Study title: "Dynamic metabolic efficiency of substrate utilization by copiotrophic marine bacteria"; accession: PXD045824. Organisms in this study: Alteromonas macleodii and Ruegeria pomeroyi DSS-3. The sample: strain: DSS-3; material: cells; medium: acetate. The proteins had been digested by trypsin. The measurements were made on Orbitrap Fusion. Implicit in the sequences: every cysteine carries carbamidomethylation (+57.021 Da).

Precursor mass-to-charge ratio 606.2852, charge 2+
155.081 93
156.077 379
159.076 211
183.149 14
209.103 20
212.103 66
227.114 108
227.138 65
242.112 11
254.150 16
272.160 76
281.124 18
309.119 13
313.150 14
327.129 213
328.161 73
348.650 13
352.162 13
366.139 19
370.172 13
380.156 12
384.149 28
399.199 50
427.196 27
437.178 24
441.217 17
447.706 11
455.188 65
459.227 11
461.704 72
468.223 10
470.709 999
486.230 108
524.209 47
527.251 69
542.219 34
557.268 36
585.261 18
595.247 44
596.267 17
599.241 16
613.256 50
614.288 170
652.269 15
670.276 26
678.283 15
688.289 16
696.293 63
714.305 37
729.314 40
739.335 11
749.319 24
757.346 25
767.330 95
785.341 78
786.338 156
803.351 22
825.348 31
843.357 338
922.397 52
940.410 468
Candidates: {"SALPGGDGASATAH": 0.99}
Modifications: none | Elemental formula: C49H78N16O20 | Error: -1.6 ppm | Cleavages seen: 12 of 13 | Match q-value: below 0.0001 | Stretches of unproven order: S1-A2
Peaks accounted for:
155.081 PG internal
156.077 y1
159.076 b2
209.103 y2-H2O
212.103 PGG internal
227.114 y2
254.150 b3-H2O
272.160 b3
327.129 PGGD internal
328.161 y3
384.149 PGGDG internal
399.199 y4
455.188 PGGDGA internal
461.704 y11-H2O^2
468.223 y5-H2O
470.709 y11^2
486.230 y5
527.251 y12^2
557.268 y6
614.288 y7
729.314 y8
786.338 y9
825.348 y10-H2O
843.357 y10
922.397 y11-H2O
940.410 y11